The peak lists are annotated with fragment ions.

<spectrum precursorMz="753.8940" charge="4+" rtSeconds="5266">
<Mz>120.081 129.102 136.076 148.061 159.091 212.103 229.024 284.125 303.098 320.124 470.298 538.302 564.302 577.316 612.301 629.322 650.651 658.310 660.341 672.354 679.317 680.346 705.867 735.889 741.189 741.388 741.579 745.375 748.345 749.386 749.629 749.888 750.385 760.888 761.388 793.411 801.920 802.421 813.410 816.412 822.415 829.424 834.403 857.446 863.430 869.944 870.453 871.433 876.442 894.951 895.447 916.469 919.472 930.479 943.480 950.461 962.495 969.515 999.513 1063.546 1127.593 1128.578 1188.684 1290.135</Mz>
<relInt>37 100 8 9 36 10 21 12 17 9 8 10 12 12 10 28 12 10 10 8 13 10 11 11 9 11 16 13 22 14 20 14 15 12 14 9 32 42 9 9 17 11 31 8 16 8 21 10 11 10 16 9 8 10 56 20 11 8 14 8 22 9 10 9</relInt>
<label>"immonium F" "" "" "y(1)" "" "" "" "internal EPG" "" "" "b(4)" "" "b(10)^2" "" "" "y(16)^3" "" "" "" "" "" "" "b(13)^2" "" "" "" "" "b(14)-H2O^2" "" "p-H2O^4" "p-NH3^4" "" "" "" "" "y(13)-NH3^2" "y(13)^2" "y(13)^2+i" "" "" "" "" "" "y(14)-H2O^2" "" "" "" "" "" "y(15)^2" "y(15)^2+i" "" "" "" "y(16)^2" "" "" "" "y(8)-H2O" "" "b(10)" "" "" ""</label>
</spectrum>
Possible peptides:
1) KELVKAAEEEPGEPFEIVERVKEDLE	low, 60%

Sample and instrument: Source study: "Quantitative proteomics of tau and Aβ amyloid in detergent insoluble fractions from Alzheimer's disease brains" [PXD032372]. The sample is from Homo sapiens. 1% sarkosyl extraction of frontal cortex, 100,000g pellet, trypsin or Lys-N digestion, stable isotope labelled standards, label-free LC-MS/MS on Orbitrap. Recorded for this sample: material: frontal cortex; clinical group: Alzheimer's disease. Protein digestion was performed with Lys-N. Note that the data were acquired on Orbitrap Eclipse with HCD fragmentation.